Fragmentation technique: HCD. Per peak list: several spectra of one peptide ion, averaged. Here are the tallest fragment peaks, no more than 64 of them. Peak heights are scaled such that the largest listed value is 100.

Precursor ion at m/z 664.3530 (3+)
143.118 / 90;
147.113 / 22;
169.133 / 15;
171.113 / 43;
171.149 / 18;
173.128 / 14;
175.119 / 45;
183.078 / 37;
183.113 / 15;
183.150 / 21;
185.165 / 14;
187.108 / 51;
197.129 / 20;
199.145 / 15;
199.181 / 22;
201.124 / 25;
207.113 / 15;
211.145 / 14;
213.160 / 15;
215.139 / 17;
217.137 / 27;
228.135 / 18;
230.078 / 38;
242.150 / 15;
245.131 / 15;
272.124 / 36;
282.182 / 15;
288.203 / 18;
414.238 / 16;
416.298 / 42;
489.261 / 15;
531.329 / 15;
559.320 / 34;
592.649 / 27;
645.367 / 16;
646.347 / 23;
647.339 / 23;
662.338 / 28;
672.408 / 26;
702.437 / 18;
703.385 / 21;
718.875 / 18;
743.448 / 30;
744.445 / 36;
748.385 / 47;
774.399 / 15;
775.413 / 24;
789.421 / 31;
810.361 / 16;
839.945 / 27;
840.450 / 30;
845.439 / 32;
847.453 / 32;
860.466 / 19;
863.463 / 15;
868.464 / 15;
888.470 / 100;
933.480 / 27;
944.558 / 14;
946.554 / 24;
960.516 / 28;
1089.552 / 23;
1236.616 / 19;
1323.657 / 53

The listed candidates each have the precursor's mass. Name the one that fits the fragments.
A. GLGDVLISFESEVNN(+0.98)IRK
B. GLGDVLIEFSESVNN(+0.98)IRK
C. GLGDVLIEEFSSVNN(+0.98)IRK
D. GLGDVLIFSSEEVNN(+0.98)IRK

The answer is A. Ion types: b and y; matched: 14 for A, 12 for B, 11 for C and 12 for D.

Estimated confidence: secure
Peak identities: a2 at 143.118, y11 at 1323.657, b2 at 171.113, y3 at 416.298, int. GDV at 272.124, y6 at 744.445, y8 at 960.516, y11(2+) at 662.338, y13(2+) at 775.413, y9 at 1089.552, y1 at 147.113, y10 at 1236.616, y12(2+) at 718.875, b3 at 228.135, y5 at 645.367, y4 at 531.329